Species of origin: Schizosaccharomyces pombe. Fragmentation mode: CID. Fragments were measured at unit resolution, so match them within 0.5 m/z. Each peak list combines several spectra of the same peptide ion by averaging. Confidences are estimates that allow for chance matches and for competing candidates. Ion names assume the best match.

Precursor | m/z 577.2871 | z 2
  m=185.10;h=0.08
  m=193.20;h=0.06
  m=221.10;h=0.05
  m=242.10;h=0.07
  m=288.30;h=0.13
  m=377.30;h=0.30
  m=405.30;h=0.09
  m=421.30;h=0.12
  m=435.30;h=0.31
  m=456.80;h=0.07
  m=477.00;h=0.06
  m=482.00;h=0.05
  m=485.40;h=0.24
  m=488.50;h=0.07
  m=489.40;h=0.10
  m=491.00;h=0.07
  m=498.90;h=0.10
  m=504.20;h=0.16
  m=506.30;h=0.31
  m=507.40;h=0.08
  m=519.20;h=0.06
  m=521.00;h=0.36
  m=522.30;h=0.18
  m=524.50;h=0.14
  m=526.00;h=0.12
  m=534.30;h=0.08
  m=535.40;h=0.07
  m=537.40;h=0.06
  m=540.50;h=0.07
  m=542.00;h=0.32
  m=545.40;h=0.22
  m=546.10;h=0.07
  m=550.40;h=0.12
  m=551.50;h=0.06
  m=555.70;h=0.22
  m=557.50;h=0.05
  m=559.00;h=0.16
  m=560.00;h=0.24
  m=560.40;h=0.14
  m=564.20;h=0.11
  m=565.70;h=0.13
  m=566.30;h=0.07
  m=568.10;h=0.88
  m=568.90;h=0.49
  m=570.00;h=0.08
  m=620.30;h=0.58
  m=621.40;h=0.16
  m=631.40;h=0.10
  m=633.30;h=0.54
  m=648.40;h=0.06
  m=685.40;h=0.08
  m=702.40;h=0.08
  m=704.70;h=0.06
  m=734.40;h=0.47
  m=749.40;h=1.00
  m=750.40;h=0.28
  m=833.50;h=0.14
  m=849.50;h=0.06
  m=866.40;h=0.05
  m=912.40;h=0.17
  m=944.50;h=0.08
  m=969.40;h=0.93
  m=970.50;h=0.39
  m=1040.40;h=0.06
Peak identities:
ion	m/z
y2 +LR	288.30
y3 +M[Oxidation]	435.30
y4 +A	506.30
y5 +N	620.30
y6 +E	749.40
y7 +Y	912.40
y7^2+	456.80
y8 +G	969.40
y8^2+	485.40
y9 +A	1040.40
y9^2+	521.00
b2 +LA	185.10
b3 +G	242.10
b4 +Y	405.30
b5 +E	534.30
b6 +N	648.40
b8 +AM[Oxidation]	866.40
b7-NH3	702.40
precursor-H2O^2+	568.10
y4 isotope	507.40
y5 isotope	621.40
y6 isotope	750.40
y8 isotope	970.50
Best hit: LAGYENAM[Oxidation]LR
ID confidence: high
Share of listed intensity explained: 52%
Bonds covered: 8 of 9